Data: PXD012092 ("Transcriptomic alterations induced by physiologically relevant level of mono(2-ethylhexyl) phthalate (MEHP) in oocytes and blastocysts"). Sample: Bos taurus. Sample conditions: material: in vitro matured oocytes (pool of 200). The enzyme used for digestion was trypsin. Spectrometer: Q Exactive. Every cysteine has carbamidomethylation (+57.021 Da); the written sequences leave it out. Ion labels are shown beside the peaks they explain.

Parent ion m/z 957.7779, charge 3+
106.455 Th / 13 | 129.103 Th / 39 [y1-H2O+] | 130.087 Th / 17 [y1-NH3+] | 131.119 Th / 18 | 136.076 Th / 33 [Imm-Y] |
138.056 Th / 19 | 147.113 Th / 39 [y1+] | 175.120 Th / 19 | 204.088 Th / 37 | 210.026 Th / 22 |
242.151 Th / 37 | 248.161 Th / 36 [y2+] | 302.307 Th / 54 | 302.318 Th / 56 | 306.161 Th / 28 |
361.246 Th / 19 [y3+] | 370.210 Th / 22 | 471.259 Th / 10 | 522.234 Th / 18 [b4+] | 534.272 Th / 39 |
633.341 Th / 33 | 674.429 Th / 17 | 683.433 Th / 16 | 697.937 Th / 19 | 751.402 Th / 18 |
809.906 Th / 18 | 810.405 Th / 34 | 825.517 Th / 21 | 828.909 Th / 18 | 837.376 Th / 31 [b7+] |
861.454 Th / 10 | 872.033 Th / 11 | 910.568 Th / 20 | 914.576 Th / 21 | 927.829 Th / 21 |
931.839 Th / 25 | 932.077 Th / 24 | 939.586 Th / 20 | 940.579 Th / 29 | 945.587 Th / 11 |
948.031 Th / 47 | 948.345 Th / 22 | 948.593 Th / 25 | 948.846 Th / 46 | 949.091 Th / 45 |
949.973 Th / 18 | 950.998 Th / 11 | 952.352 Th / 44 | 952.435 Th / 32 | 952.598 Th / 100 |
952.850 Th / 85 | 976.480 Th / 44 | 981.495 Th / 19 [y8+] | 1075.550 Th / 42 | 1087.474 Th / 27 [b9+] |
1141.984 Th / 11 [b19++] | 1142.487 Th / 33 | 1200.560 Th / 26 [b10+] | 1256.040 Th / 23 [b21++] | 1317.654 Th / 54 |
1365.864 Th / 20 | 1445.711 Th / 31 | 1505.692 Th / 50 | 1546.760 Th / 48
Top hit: SRYDSIDSYLSECGEKYNDIDLTK (confidence 0.90)
Modified residues: only the fixed ones; Elemental formula: C122H187N31O47S; Calculated mass: 2870.2916 Da; Precursor mass error: +7.0 ppm; Matched intensity: 18%; Cleavages seen: 9 of 23; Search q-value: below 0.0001; Protein match: Glutamate--cysteine ligase (GCLC, A0A3Q1MN33); Position in protein: 333-356; Organism: Bos taurus; Observed mass: 2870.312 Da